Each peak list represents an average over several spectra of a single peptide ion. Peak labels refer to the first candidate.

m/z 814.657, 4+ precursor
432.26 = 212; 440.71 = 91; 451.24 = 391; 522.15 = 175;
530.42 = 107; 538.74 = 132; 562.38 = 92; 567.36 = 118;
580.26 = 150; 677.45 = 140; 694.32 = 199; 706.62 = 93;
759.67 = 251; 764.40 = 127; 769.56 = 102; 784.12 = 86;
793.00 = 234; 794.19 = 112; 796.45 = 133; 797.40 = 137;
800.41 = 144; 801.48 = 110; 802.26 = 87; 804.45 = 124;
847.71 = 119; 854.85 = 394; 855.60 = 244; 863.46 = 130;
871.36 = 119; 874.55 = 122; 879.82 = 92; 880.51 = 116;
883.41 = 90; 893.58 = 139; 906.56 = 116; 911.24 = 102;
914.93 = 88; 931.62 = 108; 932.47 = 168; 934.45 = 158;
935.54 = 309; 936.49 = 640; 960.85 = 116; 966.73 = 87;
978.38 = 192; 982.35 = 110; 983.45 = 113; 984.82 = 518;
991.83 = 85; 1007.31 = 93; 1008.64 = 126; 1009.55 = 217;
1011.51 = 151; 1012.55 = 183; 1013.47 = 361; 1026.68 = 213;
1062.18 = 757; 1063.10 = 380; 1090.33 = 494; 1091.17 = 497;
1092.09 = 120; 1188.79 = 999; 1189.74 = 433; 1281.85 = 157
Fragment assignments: 451.24 y1+ +K(itraq8), 694.32 y3+ +NE, 880.51 y4+ +W, 1009.55 y14++, 960.85 b13++, 1026.68 b14++ +M, 1062.18 b15++ +A, 1090.33 b16++ +G, 1188.79 b18++ +PV, 1281.85 b19++ +W, 863.46 y4-NH3+, 562.38 b2-H2O+ or y2-H2O+, 580.26 b2+ or y2+
Candidate peptides:
#1 (itraq8)-QFVSEDVEWMHIDMAGPVWNEK(itraq8): 90%
Modifications: an iTRAQ 8-plex tag on the N-terminus and an iTRAQ 8-plex tag on K22 | Molecular formula: C133[13C]14H219N35[15N]2O42S2 | Calculated mass: 3254.5990 Da | Explained intensity: 31% | Protein match: Leucine aminopeptidase 2, chloroplastic (LAP2, Q944P7) | Position in protein: 540-561 | Taxon: Arabidopsis thaliana | Stretches of unproven order: Q1-E8, W9-D13, P17-V18, N20-E21

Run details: Sampled organism(s): Arabidopsis thaliana. Fragmentation mode: CID. Fragment tolerance: 0.5 m/z.